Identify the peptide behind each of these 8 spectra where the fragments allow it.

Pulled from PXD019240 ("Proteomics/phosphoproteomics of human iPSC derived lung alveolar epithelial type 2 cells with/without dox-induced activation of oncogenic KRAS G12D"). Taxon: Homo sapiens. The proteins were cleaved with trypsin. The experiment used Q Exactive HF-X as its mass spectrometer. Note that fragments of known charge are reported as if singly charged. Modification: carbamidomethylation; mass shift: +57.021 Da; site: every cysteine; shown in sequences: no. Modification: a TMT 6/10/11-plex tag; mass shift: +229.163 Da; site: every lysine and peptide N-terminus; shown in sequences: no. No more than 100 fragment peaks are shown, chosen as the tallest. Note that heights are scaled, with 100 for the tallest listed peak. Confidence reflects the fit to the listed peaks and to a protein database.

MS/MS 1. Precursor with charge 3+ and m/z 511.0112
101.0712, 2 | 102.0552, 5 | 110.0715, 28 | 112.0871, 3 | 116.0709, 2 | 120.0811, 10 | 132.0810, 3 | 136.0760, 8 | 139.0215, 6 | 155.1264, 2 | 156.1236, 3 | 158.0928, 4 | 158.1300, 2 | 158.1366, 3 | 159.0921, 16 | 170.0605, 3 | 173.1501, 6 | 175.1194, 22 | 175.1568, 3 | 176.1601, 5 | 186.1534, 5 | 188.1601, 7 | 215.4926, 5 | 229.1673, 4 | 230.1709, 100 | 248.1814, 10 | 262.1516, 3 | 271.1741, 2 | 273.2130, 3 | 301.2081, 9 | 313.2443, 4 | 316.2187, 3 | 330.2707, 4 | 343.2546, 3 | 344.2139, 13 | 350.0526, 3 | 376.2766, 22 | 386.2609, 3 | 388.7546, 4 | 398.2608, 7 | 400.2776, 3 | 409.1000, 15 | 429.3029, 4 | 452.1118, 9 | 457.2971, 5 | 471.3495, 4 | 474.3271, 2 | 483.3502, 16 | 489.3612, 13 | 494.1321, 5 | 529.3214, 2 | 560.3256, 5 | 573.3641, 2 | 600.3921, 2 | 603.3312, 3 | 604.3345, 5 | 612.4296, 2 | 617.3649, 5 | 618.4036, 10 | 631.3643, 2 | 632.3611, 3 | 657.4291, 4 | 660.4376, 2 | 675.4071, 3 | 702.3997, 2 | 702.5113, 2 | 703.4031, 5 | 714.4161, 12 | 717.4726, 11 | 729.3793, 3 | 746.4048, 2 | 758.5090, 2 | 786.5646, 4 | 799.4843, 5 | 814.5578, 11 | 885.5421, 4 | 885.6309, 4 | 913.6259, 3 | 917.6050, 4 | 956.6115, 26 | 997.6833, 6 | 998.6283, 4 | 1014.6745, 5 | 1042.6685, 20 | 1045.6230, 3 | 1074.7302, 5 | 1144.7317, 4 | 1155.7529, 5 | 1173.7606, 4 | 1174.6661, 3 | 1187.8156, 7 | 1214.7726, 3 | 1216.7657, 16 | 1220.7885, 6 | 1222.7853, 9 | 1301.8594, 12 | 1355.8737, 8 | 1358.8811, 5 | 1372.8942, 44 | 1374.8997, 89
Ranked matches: {"NLKVEIK": 0.95}
Molecular formula: C62[13C]12H130N13[15N]3O17; Matched intensity: 30%; Bonds covered: 6 of 6; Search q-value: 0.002
Peak labels: 230.1709 whole tag, 376.2766 y1, 1042.6685 b5, 344.2139 b1, 489.3612 y2, 717.4726 y4, 814.5578 b3, 618.4036 y3, 1187.8156 y6, 457.2971 b2, 102.0552 immonium E, 1014.6745 a5, 1155.7529 b6, 1074.7302 y5, 786.5646 a3, 429.3029 a2, 885.6309 a4, 471.3495 y2-H2O, 913.6259 b4, 316.2187 a1, 600.3921 y3-H2O

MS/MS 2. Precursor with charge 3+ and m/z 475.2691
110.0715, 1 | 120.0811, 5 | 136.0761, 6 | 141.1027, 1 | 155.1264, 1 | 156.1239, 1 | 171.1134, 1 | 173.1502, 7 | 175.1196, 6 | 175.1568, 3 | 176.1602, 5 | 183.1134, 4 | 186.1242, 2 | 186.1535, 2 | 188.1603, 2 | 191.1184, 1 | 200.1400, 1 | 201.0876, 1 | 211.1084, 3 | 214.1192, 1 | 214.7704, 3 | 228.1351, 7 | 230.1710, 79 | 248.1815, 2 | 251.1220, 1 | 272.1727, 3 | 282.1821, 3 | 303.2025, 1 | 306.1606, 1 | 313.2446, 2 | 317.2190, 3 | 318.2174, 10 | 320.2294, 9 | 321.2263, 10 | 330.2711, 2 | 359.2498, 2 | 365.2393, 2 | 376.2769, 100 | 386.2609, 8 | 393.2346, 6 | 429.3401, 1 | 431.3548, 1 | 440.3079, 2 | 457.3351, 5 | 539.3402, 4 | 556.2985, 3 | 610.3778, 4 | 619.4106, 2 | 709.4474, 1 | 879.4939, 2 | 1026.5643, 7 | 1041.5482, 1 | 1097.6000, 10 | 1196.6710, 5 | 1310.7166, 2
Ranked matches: none found

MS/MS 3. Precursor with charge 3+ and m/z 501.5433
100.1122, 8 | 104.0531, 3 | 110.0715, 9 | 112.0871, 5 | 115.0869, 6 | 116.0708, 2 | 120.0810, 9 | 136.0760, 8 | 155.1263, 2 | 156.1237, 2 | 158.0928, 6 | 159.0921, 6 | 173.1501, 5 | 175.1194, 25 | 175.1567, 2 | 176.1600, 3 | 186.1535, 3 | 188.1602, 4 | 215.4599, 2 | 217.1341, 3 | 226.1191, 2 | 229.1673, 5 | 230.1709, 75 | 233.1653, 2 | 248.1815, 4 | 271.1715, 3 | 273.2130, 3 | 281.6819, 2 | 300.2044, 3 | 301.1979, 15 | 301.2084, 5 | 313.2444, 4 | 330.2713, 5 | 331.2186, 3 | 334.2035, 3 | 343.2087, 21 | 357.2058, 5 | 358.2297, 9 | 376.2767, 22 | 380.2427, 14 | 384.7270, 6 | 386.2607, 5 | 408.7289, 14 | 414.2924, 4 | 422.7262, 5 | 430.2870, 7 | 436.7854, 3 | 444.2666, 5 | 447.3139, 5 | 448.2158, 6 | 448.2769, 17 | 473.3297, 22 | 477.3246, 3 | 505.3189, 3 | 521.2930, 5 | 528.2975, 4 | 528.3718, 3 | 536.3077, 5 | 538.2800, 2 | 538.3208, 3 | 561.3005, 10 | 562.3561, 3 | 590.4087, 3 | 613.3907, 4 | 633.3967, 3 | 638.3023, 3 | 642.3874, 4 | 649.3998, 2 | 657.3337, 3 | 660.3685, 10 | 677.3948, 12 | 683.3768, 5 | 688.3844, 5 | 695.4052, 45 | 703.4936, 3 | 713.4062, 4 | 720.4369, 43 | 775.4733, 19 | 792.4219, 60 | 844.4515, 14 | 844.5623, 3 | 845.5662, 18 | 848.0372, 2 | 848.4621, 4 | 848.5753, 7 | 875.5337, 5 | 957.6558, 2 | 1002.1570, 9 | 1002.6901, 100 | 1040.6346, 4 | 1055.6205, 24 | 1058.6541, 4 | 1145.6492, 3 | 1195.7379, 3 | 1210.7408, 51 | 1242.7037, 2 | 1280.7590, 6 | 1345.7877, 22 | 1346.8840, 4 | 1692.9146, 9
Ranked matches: none found

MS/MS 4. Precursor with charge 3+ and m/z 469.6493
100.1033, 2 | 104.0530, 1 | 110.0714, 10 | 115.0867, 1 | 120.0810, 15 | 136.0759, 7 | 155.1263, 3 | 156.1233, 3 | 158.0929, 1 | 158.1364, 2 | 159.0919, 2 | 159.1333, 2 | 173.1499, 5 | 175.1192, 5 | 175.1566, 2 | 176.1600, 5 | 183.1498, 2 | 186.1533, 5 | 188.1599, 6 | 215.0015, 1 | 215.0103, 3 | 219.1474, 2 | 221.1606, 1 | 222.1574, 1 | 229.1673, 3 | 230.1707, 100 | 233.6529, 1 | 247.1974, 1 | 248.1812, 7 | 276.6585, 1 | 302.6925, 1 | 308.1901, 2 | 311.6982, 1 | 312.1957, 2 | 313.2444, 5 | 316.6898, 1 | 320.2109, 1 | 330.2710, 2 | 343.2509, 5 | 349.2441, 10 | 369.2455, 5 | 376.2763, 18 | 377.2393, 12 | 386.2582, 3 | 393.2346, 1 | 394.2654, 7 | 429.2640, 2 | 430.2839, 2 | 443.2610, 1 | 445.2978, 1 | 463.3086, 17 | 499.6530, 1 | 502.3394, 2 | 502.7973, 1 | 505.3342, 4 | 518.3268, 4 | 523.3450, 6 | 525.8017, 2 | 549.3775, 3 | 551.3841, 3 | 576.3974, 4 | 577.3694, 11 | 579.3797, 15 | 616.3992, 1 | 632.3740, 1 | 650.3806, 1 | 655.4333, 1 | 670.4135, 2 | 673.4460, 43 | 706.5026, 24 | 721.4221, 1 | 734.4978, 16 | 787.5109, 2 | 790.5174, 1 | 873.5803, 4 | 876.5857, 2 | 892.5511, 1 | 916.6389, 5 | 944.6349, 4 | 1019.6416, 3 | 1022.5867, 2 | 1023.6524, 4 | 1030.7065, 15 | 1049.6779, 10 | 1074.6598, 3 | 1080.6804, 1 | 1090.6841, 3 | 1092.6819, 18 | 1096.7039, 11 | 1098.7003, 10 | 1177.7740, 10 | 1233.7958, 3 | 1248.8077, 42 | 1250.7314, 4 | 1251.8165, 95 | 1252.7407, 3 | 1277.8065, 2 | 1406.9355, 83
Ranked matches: unidentified

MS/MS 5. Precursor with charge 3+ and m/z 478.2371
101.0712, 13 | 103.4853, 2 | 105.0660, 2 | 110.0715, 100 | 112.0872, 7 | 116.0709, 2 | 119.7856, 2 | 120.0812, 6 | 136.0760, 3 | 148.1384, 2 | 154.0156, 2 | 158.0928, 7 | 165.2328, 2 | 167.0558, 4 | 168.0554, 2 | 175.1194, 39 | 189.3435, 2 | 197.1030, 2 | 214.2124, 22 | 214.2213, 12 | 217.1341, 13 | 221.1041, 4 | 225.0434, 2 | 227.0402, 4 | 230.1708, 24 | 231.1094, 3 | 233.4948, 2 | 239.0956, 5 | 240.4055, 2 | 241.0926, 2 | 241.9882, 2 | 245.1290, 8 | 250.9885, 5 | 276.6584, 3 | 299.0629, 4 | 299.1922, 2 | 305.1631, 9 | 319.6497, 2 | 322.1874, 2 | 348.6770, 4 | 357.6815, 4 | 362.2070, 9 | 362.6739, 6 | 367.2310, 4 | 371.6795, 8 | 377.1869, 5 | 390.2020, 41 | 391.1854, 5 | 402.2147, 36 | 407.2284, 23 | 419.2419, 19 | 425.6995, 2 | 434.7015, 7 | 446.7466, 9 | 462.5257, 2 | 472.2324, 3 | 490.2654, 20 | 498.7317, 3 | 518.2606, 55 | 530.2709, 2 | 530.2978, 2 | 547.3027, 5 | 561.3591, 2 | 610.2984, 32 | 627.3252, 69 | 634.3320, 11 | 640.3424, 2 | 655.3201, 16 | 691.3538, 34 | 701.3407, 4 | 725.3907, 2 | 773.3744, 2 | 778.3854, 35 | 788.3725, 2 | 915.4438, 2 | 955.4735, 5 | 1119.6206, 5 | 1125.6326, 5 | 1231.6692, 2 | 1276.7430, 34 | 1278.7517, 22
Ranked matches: {"CQHSGSQPFR": 0.99}
Molecular formula: C57[13C]4H94N19[15N]O18S; Matched intensity: 69%; Bonds covered: 9 of 9; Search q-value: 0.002
Peak labels: 110.0715 immonium H, 627.3252 a3, 518.2606 b2, 390.2020 b1, 175.1194 y1, 402.2147 y3-NH3, 778.3854 y7, 691.3538 y6, 230.1708 whole tag, 490.2654 a2, 419.2419 y3, 655.3201 b3, 101.0712 immonium Q, 217.1341 internal-PF-CO, 634.3320 y5, 362.2070 a1, 305.1631 y2-NH3, 245.1290 internal-PF, 371.6795 b4^2+, 434.7015 b6-H2O^2+, 112.0872 immonium R-NH3, 158.0928 y1-NH3, 120.0812 immonium F, 362.6739 b4-H2O^2+, 391.1854 b5-H2O^2+, 547.3027 y4, 472.2324 precursor-H2O^3+, 498.7317 b7-H2O^2+, 915.4438 y8, 530.2709 y4-NH3, 322.1874 y2, 319.6497 b3-NH3^2+

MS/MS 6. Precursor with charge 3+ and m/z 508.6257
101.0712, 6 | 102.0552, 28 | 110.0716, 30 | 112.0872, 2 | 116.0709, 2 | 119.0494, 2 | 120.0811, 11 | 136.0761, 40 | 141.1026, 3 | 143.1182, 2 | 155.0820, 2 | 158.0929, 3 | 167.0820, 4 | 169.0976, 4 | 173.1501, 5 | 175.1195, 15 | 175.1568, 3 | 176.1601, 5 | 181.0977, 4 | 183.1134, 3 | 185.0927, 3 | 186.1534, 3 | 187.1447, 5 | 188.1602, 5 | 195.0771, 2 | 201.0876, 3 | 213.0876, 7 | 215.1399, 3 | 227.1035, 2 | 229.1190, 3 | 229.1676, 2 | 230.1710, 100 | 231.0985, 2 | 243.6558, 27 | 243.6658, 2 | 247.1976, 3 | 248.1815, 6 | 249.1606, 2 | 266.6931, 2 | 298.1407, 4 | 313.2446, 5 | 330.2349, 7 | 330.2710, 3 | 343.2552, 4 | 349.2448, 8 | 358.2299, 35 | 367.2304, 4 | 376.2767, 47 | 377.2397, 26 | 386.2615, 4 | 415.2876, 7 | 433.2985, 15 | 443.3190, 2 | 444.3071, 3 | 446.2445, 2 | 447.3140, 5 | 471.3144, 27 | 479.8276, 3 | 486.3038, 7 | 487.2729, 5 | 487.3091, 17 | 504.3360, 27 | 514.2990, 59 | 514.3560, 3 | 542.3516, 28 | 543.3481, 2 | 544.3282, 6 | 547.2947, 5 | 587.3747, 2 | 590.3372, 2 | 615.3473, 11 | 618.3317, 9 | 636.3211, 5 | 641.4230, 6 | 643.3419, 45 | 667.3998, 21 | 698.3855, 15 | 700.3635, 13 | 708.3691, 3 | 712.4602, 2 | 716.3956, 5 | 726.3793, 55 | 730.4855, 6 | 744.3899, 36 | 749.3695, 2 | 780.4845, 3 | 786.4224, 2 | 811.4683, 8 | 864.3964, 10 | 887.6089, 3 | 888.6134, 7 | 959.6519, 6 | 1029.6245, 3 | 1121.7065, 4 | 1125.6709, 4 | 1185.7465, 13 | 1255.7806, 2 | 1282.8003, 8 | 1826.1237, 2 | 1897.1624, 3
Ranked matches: unknown

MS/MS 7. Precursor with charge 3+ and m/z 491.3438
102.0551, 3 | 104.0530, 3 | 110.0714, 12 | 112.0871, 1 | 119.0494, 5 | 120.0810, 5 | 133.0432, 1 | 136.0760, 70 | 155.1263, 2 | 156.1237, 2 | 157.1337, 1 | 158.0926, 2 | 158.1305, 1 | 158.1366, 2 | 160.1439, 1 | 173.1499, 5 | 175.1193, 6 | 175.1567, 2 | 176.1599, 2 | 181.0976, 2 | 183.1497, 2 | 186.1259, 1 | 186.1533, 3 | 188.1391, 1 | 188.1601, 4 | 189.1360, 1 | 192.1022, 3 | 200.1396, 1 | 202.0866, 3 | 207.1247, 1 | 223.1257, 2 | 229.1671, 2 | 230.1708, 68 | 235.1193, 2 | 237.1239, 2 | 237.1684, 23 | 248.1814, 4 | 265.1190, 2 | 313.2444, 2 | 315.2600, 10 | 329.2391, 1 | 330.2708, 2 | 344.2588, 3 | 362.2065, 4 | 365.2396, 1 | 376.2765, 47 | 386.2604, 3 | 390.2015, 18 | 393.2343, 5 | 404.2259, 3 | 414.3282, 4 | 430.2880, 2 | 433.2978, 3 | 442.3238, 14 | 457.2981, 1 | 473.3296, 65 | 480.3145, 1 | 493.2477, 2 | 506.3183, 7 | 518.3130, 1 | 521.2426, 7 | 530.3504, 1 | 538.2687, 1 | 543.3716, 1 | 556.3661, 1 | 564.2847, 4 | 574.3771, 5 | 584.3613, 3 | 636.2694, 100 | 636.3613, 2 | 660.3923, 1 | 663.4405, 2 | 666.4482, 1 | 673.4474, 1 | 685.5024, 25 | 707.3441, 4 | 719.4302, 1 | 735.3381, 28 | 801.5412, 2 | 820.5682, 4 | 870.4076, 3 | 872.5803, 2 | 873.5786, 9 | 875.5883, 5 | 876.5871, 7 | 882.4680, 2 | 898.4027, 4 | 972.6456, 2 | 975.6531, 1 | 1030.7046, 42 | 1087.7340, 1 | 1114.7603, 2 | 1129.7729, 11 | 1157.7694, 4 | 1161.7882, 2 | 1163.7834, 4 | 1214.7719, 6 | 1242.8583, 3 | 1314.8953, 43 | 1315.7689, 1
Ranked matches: {"LVPLSKK": 0.20, "IVPLSKK": 0.15}
Peak labels, assuming the first: 230.1708 whole tag, 376.2765 y1, 1030.7046 y5, 442.3238 b2, 1129.7729 y6, 315.2600 a1, 414.3282 a2, 820.5682 y3

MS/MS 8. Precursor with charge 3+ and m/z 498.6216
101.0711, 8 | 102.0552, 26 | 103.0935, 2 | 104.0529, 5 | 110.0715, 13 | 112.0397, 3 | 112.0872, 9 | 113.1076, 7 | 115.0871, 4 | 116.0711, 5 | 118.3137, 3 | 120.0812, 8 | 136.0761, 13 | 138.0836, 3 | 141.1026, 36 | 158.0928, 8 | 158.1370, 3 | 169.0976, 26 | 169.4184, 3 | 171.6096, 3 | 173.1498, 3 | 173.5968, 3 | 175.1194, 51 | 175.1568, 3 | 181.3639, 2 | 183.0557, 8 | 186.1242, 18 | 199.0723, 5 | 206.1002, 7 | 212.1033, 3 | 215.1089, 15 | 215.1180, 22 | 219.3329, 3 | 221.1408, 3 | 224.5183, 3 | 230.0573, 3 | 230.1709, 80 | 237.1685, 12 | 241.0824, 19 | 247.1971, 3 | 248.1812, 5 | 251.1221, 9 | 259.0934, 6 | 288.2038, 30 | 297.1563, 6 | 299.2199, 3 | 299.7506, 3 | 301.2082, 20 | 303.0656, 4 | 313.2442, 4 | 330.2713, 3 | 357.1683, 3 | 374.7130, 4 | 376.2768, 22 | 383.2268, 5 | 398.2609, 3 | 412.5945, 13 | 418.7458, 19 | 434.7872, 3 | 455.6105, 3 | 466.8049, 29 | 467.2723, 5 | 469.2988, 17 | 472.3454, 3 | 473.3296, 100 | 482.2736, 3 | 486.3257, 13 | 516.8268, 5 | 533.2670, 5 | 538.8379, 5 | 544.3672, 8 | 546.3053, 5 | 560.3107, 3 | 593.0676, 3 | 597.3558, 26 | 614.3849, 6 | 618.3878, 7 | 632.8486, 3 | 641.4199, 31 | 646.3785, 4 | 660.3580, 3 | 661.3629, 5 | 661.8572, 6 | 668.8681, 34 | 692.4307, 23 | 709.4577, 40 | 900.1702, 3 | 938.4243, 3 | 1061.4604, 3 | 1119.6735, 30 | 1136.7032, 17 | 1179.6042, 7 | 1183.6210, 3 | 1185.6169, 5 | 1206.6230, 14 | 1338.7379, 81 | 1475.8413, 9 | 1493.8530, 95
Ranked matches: none found